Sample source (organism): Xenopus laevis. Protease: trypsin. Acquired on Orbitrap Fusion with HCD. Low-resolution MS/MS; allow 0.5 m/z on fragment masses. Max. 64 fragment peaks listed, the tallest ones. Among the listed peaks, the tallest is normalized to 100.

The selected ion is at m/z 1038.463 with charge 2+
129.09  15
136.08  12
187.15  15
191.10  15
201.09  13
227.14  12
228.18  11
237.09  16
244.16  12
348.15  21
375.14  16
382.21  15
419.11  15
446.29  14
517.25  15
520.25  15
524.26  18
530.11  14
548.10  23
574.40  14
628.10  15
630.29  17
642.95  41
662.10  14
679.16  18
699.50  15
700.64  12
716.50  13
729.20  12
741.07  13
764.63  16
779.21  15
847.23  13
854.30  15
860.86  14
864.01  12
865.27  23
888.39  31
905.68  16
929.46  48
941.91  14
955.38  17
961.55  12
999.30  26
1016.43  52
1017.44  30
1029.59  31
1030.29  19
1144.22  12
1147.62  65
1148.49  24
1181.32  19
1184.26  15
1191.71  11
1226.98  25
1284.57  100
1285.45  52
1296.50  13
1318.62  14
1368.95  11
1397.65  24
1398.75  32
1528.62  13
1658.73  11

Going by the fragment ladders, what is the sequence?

The precursor ion (m/z 1038.463, charge 2+) has a neutral mass of 2074.911 Da.

Start at 19.018 (water plus a proton) and follow the y series from the C-terminus:
y? 375.14: +356.12 = a gap, not read here
y? 446.29: +71.15 = A
y? 517.25: +70.96 = A
y? 630.29: +113.04 = L/I
y? 888.39: +258.10 = a mass that would fit E + E
y? 1016.43: +128.04 = K/Q
y? 1147.62: +131.19 = M
y? 1284.57: +136.95 = H
y? 1397.65: +113.08 = L/I
y? 1528.62: +130.97 = M
The whole peptide (MH+) lies 547.30 above the last y ion, matching a gap, not read here

b ions, from the N-terminus, starting at a proton (1.007):
b? 348.15: +347.14 = a gap, not read here
b? 419.11: +70.96 = A
b? 548.10: +128.99 = E
b? 679.16: +131.06 = M

What the steps support is <gap 347.14>AEMLHM(K/Q)<gap 258.10>LAA<gap 356.12>; they leave the rest open. L stands for leucine or isoleucine, which have the same mass.

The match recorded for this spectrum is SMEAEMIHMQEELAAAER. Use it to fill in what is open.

SME accounts for the 347.14 gap (calc. 347.115).
EE accounts for the 258.10 gap (calc. 258.085).
AER accounts for the 356.12 gap (calc. 356.181).
Total: 2074.912 Da calculated, 2074.911 Da from the precursor.

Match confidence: very high
Peak identities: 191.10 -> a2 | 201.09 -> b2-H2O | 348.15 -> b3 | 375.14 -> y3 | 419.11 -> b4 | 446.29 -> y4 | 517.25 -> y5 | 520.25 -> a5 | 530.11 -> b5-H2O | 548.10 -> b5 | 574.40 -> y10++ | 630.29 -> y6 | 642.95 -> y11++ | 679.16 -> b6 | 699.50 -> y12++ | 888.39 -> y8 | 929.46 -> y16++ or b8 | 1016.43 -> y9 | 1017.44 -> y9 isotope | 1029.59 -> p-H2O++ | 1147.62 -> y10 | 1148.49 -> y10 isotope | 1284.57 -> y11 | 1285.45 -> y11 isotope | 1397.65 -> y12 | 1528.62 -> y13